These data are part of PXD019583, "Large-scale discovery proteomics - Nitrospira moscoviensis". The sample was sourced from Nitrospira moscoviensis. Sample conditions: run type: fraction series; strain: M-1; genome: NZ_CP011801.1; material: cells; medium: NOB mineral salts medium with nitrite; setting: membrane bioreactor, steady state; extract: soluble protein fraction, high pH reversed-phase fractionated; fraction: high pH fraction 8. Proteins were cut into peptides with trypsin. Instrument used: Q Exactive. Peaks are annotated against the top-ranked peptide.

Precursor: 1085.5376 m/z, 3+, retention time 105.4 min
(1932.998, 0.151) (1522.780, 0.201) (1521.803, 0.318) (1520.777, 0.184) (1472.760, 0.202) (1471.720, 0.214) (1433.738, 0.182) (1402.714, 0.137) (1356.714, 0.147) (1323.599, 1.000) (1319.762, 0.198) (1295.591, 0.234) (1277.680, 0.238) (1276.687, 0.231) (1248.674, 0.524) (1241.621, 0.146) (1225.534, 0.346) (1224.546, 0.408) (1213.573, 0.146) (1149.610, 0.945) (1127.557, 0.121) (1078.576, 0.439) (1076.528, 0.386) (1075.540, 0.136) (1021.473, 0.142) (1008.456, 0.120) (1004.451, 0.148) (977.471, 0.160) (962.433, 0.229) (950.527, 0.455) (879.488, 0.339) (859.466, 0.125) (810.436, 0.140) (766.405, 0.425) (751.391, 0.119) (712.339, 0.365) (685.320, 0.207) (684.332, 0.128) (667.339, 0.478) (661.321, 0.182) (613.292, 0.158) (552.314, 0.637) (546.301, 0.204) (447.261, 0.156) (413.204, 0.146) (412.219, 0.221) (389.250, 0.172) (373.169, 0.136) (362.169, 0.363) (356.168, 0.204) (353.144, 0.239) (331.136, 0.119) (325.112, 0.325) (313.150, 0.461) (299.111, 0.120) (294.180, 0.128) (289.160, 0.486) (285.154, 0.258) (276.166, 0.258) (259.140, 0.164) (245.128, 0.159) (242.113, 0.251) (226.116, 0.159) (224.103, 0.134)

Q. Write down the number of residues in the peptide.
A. The peptide has 31 residues.

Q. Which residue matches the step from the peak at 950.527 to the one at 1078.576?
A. The gap is 128.049, which matches glutamine (Q), residue mass 128.059.

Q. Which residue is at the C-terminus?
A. Residue: arginine (R).

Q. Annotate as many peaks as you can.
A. 224.10 (internal PSG-H2O), 242.11 (internal PSG), 259.14 (y2-NH3), 276.17 (y2), 285.15 (internal NAV), 313.15 (internal PSGA), 356.17 (b3), 362.17 (internal FDV), 389.25 (y3), 412.22 (internal PSGAV), 552.31 (y4), 667.34 (y5), 712.34 (b7), 766.41 (y6), 810.44 (y15^2+), 879.49 (y7), 950.53 (y8), 962.43 (b9), 1078.58 (y9), 1149.61 (y10), 1224.55 (b11), 1248.67 (y11), 1295.59 (a12), 1323.60 (b12), 1520.78 (y14)

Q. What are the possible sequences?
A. AHFLGGESYFDVPSGAVSNAVAQALVDYLTR (prob. 0.99)

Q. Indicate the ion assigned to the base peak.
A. The signal at m/z 1323.599 is annotated b12: the first 12 residues (AHFLGGESYFDV), charge 1+.

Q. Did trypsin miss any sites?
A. There are none.